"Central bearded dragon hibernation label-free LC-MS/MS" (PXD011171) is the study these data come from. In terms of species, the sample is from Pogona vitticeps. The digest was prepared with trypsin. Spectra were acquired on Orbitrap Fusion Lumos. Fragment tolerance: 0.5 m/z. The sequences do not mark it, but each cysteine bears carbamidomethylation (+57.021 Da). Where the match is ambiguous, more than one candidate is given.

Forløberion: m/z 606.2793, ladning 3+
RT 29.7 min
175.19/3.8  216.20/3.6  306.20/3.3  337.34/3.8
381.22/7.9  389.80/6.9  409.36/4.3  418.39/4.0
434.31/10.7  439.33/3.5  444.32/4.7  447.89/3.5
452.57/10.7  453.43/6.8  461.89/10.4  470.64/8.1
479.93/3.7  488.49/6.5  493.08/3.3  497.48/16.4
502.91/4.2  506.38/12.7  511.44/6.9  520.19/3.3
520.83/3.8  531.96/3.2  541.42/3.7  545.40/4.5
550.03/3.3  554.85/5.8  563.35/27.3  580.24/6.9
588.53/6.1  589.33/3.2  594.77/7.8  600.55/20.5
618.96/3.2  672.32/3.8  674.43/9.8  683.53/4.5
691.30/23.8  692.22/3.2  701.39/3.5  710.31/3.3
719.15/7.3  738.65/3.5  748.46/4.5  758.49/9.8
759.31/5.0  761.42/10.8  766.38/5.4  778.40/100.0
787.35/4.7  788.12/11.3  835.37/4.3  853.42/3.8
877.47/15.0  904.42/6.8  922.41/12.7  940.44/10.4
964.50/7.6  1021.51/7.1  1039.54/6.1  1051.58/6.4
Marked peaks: 175.19 y1, 216.20 a2, 306.20 y2, 381.22 b3, 434.31 y3, 461.89 b9-H2O^2 or b13^3, 470.64 b9^2, 563.35 y4, 580.24 b5, 600.55 precursor-H2O^3, 674.43 y12-H2O^2 or y5-NH3, 691.30 y5, 692.22 y5 iso1, 761.42 y6-NH3, 766.38 b7, 778.40 y6, 853.42 b8, 877.47 y7, 922.41 b9-H2O, 940.44 b9, 964.50 y8, 1021.51 b10-H2O, 1039.54 b10, 1051.58 y9
Best hit: ENHAKADSSVSQEQMR
Match confidence: very high, 99%
Modifications: none
Formula: C71H117N25O29S
Error: -0.5 ppm
Share of listed intensity explained: 59%
Cleavages seen: 11 of 15
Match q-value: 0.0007
Residues the ladder does not order: E1-H3, A4-K5, A6-D7